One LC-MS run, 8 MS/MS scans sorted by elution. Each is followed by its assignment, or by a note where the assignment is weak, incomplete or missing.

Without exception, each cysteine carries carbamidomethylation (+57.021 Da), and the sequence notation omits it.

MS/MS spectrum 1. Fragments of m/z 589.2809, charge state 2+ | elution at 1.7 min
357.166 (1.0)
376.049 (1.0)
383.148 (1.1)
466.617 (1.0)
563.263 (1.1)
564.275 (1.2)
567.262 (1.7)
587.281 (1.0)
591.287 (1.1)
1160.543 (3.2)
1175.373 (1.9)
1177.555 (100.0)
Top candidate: AQREEGSSTGR
P(correct): 60%
Neutral mass: 1176.547 Da
Annotation: [(564.275, "y6+"), (1177.555, "precursor+")]

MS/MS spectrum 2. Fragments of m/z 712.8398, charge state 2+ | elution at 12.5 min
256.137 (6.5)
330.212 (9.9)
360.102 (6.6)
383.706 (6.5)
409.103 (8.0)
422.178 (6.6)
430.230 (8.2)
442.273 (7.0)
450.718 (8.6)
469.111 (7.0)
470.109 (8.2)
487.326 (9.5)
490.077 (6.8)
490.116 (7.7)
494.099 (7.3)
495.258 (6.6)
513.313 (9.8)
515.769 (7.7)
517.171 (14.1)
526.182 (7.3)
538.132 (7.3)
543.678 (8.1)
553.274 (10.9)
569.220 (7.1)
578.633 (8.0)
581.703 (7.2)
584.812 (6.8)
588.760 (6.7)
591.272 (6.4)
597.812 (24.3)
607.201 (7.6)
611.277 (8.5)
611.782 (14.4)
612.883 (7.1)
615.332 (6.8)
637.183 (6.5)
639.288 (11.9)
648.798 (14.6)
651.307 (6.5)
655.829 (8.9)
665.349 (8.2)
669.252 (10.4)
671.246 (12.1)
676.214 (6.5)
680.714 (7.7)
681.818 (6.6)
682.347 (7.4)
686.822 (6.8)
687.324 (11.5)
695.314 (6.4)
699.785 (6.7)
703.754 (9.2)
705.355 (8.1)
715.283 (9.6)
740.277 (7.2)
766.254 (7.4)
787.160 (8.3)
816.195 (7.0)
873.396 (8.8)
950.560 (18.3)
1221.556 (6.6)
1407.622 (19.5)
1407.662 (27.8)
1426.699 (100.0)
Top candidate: DDEDKRLPHDGK
P(correct): 90%
Neutral mass: 1423.665 Da | Order taken from the database: K5-L7, P8-D10, G11-K12
Annotation: [(360.102, "b3+"), (553.274, "y5+"), (597.812, "y10++"), (611.277, "b10++"), (950.560, "y8+"), (1221.556, "b10+")]

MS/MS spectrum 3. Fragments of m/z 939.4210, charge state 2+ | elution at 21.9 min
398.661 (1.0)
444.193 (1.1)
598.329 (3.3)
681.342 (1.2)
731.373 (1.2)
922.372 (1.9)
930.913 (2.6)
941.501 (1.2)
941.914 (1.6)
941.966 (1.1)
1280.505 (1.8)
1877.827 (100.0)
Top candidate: CDSHQGHVFPDGPAPTR
P(correct): 60%
Neutral mass: 1876.827 Da
Annotation: [(598.329, "y6+"), (681.342, "y13-NH3++"), (930.913, "precursor-NH3++"), (1280.505, "b11+"), (1877.827, "precursor+")]

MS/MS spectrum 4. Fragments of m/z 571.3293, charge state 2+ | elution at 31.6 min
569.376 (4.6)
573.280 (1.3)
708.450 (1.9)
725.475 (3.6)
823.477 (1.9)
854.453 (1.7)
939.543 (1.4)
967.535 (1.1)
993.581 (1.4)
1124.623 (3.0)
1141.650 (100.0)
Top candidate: MGLDRPALLR
P(correct): 90%
Neutral mass: 1140.644 Da | Order taken from the database: M1-D4, P6-L8
Annotation: [(569.376, "y5+"), (573.280, "b5+"), (708.450, "y6-NH3+"), (725.475, "y6+"), (823.477, "y7-NH3+"), (854.453, "b8+"), (939.543, "a9+"), (967.535, "b9+"), (993.581, "y9-NH3+"), (1141.650, "precursor+")]

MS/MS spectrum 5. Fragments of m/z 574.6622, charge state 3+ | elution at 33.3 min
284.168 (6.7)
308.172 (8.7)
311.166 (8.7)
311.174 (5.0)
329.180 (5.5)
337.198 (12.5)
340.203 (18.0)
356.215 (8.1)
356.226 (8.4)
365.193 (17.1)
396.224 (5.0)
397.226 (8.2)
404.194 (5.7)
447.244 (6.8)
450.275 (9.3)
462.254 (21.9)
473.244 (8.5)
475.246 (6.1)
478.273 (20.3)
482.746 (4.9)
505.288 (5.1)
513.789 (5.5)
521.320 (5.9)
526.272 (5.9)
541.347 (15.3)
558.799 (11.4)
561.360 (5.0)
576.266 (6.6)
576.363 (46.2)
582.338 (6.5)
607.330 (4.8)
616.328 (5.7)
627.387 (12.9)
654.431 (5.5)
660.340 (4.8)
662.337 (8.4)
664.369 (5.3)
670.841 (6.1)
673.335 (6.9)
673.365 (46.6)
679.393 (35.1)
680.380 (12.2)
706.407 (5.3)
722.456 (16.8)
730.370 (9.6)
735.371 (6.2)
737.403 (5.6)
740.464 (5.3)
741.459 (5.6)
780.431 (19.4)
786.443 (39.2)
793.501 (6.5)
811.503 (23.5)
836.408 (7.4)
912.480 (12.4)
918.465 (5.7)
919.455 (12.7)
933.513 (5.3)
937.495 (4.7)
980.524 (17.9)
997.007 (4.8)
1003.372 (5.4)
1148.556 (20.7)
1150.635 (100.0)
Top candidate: KQVLALSAMTPINAHK
P(correct): 90%
Neutral mass: 1720.965 Da | Order taken from the database: K1-V3, L4-S7, I12-A14, H15-K16
Annotation: [(284.168, "y2+"), (337.198, "y3-H2O+"), (340.203, "y6++"), (356.226, "b3+"), (396.224, "PINA internal"), (447.244, "y8-H2O++"), (482.746, "y9-H2O++"), (513.789, "b10-NH3++"), (526.272, "y10-H2O++"), (582.338, "y5+"), (679.393, "y6+"), (722.456, "b7-H2O+"), (740.464, "b7+"), (780.431, "y7+"), (793.501, "b8-H2O+"), (811.503, "b8+")]

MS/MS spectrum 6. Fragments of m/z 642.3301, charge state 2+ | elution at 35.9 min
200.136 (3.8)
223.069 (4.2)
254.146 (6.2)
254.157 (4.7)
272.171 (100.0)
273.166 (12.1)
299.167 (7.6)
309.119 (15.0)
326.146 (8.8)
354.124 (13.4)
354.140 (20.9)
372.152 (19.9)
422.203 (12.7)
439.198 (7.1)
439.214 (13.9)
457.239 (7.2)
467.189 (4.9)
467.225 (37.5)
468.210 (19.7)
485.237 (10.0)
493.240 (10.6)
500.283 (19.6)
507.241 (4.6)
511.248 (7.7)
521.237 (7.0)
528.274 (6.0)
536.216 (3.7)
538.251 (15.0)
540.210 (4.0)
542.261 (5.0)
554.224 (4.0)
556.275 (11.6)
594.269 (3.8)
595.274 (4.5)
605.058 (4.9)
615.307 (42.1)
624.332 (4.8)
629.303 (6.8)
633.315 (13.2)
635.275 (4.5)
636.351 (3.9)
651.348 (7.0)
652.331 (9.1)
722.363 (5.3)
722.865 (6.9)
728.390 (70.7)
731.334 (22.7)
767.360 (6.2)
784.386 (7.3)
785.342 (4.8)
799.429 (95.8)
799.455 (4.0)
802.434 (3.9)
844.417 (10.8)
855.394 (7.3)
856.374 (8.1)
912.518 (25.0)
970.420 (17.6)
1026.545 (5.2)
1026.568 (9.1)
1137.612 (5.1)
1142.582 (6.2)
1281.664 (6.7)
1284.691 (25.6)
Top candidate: EGANLALDIDPR
P(correct): 99%
Neutral mass: 1282.646 Da | Order taken from the database: E1-A3, I9-D10, P11-R12
Annotation: [(272.171, "y2+"), (354.140, "b4-H2O+"), (372.152, "b4+"), (457.239, "a5+"), (467.225, "b5-H2O+"), (468.210, "b5-NH3+"), (485.237, "b5+"), (500.283, "y4+"), (556.275, "b6+"), (615.307, "y5+"), (651.348, "b7-H2O+"), (652.331, "b7-NH3+"), (728.390, "y6+"), (767.360, "b8-NH3+"), (784.386, "b8+"), (799.429, "y7+"), (912.518, "y8+"), (1026.568, "y9+")]

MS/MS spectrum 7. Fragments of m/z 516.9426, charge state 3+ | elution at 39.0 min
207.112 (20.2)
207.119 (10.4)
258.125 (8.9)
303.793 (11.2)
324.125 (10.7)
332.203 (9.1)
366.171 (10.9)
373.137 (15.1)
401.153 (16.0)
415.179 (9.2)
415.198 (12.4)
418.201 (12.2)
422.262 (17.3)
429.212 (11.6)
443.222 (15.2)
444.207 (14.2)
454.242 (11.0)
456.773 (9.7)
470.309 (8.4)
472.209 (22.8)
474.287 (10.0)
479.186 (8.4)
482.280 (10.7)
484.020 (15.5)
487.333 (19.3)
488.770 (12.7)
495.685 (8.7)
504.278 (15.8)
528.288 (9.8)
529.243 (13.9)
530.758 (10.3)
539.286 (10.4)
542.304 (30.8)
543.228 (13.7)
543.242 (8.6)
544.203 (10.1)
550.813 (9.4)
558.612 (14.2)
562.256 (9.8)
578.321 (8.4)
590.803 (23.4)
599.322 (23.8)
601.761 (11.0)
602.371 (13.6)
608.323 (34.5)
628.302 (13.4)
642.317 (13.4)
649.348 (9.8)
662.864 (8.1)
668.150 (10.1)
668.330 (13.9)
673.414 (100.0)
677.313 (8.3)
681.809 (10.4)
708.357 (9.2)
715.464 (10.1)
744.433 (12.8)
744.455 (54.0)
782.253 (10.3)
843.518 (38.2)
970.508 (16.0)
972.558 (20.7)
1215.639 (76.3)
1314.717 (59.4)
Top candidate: SFVDQEVAWALKR
P(correct): 99%
Neutral mass: 1547.806 Da | Order taken from the database: S1-F2, A10-R13
Annotation: [(207.112, "a2+"), (258.125, "AW internal"), (373.137, "DQE internal"), (422.262, "y7++"), (470.309, "y4-NH3+"), (487.333, "y4+"), (542.304, "y9-NH3++"), (550.813, "y9++"), (599.322, "y10-H2O++"), (608.323, "y10++"), (649.348, "y11-NH3++"), (673.414, "y5+"), (744.455, "y6+"), (843.518, "y7+"), (972.558, "y8+"), (1215.639, "y10+"), (1314.717, "y11+")]

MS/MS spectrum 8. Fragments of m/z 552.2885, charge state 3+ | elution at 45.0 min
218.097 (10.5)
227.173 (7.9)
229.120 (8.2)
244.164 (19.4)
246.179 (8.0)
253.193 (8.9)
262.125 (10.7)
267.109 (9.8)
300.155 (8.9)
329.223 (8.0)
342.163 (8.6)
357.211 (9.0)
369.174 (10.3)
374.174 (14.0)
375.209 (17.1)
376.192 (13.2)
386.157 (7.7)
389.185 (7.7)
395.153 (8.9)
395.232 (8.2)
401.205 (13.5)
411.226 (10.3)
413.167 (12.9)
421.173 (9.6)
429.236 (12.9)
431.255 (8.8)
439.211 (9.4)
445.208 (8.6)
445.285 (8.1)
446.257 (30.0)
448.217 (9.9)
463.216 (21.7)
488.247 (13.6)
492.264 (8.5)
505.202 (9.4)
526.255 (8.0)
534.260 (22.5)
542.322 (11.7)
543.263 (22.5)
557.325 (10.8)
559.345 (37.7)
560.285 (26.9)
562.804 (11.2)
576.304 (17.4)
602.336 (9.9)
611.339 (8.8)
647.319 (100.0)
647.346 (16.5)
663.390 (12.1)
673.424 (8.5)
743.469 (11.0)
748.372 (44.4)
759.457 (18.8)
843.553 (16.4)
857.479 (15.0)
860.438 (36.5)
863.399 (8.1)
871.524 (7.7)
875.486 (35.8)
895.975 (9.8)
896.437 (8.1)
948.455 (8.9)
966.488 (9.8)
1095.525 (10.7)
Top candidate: IISDIFAFTSANMPK
P(correct): 99%
Neutral mass: 1653.844 Da | Order taken from the database: S3-D4, A11-N12, P14-K15
Annotation: [(227.173, "b2+"), (244.164, "y2+"), (375.209, "y3+"), (411.226, "b4-H2O+"), (429.236, "b4+"), (439.211, "y8-H2O++"), (448.217, "y8++"), (542.322, "b5+"), (543.263, "y5-NH3+"), (560.285, "y5+"), (647.319, "y6+"), (748.372, "y7+"), (948.455, "y9-H2O+"), (966.488, "y9+"), (1095.525, "y10-H2O+")]

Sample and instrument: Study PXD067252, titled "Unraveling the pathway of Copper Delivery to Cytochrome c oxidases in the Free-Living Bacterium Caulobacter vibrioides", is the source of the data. Biological source: Caulobacter vibrioides NA1000. Experimental condition: strain: NA1000; material: whole cells. Peptides were generated by digestion with trypsin. MS/MS acquired on timsTOF Pro.